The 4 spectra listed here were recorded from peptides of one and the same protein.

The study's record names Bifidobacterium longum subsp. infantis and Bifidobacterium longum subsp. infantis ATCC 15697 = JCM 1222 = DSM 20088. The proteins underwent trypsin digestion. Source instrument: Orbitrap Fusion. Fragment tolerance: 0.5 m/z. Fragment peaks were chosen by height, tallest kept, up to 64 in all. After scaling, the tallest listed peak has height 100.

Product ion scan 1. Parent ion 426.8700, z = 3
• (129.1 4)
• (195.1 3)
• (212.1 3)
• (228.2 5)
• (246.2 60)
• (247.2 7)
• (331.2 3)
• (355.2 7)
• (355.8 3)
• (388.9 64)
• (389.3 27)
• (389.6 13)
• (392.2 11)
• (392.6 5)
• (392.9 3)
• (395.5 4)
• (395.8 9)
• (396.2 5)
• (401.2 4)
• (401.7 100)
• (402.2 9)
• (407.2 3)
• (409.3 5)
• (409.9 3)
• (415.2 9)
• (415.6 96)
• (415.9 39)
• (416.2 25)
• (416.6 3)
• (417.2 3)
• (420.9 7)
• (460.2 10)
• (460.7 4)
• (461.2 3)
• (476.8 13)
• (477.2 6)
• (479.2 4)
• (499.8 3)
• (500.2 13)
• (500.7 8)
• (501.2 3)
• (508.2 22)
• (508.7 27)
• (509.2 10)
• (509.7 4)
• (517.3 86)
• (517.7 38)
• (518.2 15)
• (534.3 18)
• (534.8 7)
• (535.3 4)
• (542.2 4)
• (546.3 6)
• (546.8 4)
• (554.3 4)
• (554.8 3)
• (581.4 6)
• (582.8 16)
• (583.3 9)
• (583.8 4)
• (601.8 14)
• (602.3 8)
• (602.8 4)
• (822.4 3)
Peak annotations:
- b9++, 517.3
- y10+++, 388.9
- y2, 246.2
- b9-H2O++, 508.2
- y9++, 534.3
- y10++, 582.8
- y8++, 476.8
- y2-H2O, 228.2
- y1-H2O, 129.1
- y6++, 331.2
- b2, 212.1
- b2-NH3, 195.1
Proposed peptide: NPDYKGNEDVK (high, 99%)

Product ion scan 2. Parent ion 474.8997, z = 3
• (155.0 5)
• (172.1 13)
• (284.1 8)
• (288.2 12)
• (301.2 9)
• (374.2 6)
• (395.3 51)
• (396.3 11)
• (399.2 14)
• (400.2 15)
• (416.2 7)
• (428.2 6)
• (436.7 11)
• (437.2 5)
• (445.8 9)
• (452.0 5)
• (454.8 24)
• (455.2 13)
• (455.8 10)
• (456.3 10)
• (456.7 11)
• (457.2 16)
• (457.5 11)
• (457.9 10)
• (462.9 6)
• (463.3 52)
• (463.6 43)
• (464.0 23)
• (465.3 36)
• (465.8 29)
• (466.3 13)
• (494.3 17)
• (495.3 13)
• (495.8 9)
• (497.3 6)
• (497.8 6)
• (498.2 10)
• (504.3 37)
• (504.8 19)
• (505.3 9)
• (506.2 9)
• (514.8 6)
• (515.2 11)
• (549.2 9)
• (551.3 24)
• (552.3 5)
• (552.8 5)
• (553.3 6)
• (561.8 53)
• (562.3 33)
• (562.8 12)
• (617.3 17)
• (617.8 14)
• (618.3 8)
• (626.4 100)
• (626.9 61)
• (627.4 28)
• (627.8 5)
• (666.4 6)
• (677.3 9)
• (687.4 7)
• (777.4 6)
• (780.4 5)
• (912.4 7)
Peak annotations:
- y11++, 626.4
- y10++, 561.8
- y3, 395.3
- y9++, 504.3
- b9++, 465.3
- y5, 551.3
- y8++, 454.8
- y4, 494.3
- b4-NH3, 399.2
- b2, 172.1
- b5, 515.2
- y3 M+1, 396.3
- b8++, 436.7
- b5-NH3, 498.2
- b3, 301.2
- b3-NH3, 284.1
- b9-NH3, 912.4
- b4, 416.2
- b10++, 514.8
- b5-H2O, 497.3
- y6, 666.4
- b2-NH3, 155.0
- y7, 780.4
- y5 M+1, 552.3
- y10-H2O++, 552.8
Proposed peptide: GNEDVKNDGVTFK (high, 99%)

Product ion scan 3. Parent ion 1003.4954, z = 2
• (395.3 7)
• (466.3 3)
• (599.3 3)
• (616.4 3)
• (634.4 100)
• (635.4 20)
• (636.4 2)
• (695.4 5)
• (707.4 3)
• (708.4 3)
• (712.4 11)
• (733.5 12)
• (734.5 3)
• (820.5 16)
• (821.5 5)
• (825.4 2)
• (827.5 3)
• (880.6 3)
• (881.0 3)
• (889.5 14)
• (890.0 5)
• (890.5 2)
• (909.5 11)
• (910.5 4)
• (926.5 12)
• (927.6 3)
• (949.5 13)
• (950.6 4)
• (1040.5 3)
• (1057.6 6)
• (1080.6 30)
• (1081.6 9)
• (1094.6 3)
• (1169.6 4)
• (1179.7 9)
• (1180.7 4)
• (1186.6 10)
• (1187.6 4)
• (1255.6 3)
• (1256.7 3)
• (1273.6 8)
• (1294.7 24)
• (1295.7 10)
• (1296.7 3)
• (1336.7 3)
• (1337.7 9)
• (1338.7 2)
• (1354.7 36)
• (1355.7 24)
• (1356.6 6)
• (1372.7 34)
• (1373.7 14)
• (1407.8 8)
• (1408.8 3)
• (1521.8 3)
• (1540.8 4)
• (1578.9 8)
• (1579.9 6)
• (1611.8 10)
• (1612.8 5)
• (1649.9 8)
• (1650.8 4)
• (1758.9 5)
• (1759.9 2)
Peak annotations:
- y6, 634.4
- b13-H2O, 1354.7
- b13, 1372.7
- y10, 1080.6
- y12, 1294.7
- y6 M+1, 635.4
- y8, 820.5
- b13 M+1, 1373.7
- y17++, 889.5
- y9, 949.5
- y7, 733.5
- b9, 926.5
- b9-NH3, 909.5
- b7, 712.4
- b16, 1611.8
- y12 M+1, 1295.7
- b11, 1186.6
- y10 M+1, 1081.6
- y11, 1179.7
- b12, 1273.6
- y15, 1578.9
- y16, 1649.9
- y13, 1407.8
- y3, 395.3
- b10, 1057.6
- y15 M+1, 1579.9
- b16 M+1, 1612.8
- b17, 1758.9
- b7-NH3, 695.4
- y8 M+1, 821.5
- b11 M+1, 1187.6
- y11 M+1, 1180.7
- y9 M+1, 950.6
- b11-NH3, 1169.6
- y16 M+1, 1650.8
- b15, 1540.8
- b9-NH3 M+1, 910.5
- b10-NH3, 1040.5
- y4, 466.3
- y13 M+1, 1408.8
- b9 M+1, 927.6
- y7 M+1, 734.5
- b6, 599.3
- b12-H2O, 1255.6
- y6-H2O, 616.4
- b8, 827.5
- y14, 1521.8
- y16++, 825.4
Proposed peptide: DIQAGNLDVMESVPAAFTK (high, 99%)

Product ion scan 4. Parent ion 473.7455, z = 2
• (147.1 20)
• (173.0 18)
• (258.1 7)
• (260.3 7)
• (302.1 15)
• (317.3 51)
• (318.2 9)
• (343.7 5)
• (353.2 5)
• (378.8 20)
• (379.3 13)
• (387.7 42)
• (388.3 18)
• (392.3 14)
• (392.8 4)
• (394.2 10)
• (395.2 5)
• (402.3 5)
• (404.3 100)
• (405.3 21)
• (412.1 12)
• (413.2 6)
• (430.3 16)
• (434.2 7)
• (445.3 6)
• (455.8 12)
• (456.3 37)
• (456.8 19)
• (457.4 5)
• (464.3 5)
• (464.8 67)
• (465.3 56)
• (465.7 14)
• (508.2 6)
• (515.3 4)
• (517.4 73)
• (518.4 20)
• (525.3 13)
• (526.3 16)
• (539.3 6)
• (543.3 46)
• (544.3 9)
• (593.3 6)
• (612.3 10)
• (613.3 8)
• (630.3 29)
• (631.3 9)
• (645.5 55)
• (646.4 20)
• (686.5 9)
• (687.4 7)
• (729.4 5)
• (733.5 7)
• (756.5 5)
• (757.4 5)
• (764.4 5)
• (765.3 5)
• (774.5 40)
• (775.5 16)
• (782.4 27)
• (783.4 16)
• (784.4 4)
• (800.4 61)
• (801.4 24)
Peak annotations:
- y4, 404.3
- y5, 517.4
- precursor-H2O++, 464.8
- b8, 800.4
- y6, 645.5
- y3, 317.3
- b5, 543.3
- y7++, 387.7
- y7, 774.5
- b6, 630.3
- b8-H2O, 782.4
- b8 M+1, 801.4
- y4 M+1, 405.3
- y5 M+1, 518.4
- y6 M+1, 646.4
- y1, 147.1
- b2, 173.0
- b5-NH3, 526.3
- b4, 430.3
- y7 M+1, 775.5
- b3, 302.1
- b5-H2O, 525.3
- b4-H2O, 412.1
- b6-H2O, 612.3
- b5 M+1, 544.3
- b6 M+1, 631.3
- b7, 687.4
- y2, 260.3
- y8++, 445.3
- y7-H2O, 756.5
- a4, 402.3
- a5, 515.3
Proposed peptide: GDEQLSGLK (high, 99%)

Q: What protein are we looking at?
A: Extracellular solute-binding protein, family 5 (Blon_0922, B7GQE2, Bifidobacterium longum).

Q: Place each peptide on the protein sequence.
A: GDEQLSGLK (155-163), NPDYKGNEDVK (230-240), GNEDVKNDGVTFK (235-247), DIQAGNLDVMESVPAAFTK (258-276).

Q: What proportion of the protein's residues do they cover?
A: Residues covered: 46; residues in the protein: 546; coverage: 8%.